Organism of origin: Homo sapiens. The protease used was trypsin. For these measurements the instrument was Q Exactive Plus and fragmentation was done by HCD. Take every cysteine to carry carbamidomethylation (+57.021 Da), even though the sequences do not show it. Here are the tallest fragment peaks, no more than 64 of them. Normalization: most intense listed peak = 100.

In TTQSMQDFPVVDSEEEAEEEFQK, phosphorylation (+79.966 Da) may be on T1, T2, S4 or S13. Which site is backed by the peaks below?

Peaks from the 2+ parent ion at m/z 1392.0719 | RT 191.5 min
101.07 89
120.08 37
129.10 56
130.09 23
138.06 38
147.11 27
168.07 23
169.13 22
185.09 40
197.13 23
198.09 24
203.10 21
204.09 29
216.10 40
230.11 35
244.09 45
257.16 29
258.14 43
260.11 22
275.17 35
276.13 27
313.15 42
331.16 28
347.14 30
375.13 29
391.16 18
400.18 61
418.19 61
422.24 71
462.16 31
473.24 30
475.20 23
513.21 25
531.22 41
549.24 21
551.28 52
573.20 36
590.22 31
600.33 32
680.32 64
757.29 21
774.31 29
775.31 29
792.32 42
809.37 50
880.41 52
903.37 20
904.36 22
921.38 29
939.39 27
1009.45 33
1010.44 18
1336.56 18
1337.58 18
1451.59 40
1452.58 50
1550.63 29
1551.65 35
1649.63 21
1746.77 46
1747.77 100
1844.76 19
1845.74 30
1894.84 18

The site that agrees with b4 at 418.19, b7 at 792.32 and b8 at 939.39 is S13 and not S4. The site that agrees with b3 at 331.16, b4 at 418.19 and b7 at 792.32 is S13 and not T2. Evidence: b3 at 331.16, b4 at 418.19 and b7 at 792.32. Fits S13. Does not fit T1. The location is S13: TTQSMQDFPVVDS[Phospho]EEEAEEEFQK.

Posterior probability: 99%
Annotated peaks: 101.07 immonium Q, 120.08 immonium F, 129.10 y1-H2O, 130.09 y1-NH3, 147.11 y1, 169.13 int(PV-CO), 185.09 b2-H2O, 197.13 int(PV), 198.09 int(QS-H2O), 203.10 b2, 216.10 int(QS), 230.11 int(TQ), 244.09 int(QD), 257.16 y2-H2O, 258.14 y2-NH3, 260.11 int(MQ), 275.17 y2, 276.13 int(FQ), 313.15 b3-H2O, 331.16 b3, 347.14 int(QSM), 375.13 int(MQD), 391.16 int(QDF), 400.18 b4-H2O, 418.19 b4, 422.24 y3, 462.16 int(SMQD), 475.20 int(QSMQ), 531.22 b5-H2O, 549.24 b5, 551.28 y4, 680.32 y5, 774.31 b7-H2O, 792.32 b7, 809.37 y6, 880.41 y7, 921.38 b8-H2O, 939.39 b8, 1009.45 y8, 1336.56 y11-H3PO4, 1451.59 y12-H3PO4, 1452.58 y12-H3PO4+i, 1746.77 y15-H3PO4, 1844.76 y15